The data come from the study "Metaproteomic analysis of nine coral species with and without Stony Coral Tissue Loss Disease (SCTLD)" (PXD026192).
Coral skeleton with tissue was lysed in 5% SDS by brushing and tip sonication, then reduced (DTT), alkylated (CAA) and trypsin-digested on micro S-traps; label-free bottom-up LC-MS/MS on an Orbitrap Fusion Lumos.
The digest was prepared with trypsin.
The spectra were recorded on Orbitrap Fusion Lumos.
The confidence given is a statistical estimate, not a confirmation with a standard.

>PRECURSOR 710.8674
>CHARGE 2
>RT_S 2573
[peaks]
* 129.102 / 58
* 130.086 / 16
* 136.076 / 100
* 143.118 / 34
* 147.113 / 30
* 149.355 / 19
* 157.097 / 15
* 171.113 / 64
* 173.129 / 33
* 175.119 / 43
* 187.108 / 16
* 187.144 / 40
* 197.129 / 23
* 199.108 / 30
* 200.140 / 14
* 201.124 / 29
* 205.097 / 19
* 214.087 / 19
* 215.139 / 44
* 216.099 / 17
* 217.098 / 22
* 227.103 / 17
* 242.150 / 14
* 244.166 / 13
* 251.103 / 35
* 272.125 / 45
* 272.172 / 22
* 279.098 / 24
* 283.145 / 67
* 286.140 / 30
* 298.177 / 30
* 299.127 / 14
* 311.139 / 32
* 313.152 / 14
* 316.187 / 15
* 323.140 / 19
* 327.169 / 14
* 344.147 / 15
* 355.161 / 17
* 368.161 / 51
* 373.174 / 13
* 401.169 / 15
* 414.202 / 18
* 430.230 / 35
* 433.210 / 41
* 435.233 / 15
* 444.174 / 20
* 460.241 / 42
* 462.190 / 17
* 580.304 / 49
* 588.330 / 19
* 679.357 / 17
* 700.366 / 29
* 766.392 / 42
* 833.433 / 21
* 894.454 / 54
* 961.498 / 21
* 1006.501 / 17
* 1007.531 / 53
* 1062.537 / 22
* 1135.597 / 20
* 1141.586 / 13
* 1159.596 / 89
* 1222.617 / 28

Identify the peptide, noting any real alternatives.
TPSQLQSM[Oxidation]IFPR, secure, 99%

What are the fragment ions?
* 171.113 = a2
* 894.454 = y7
* 1007.531 = y8
* 175.119 = y1
* 766.392 = y6
* 199.108 = b2
* 286.140 = b3
* 1222.617 = y10
* 272.172 = y2
* 1135.597 = y9
* 414.202 = b4
* 679.357 = y5
* 313.152 = int PSQ

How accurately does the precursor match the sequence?
Theory gives m/z 710.8663; the error is then +1.6 ppm.

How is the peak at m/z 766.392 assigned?
m/z 766.392 represents y6, namely the last 6 residues (SMIFPR), charge 1+.

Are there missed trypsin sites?
No.

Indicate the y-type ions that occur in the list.
y1, y2, y5, y6, y7, y8, y9 and y10.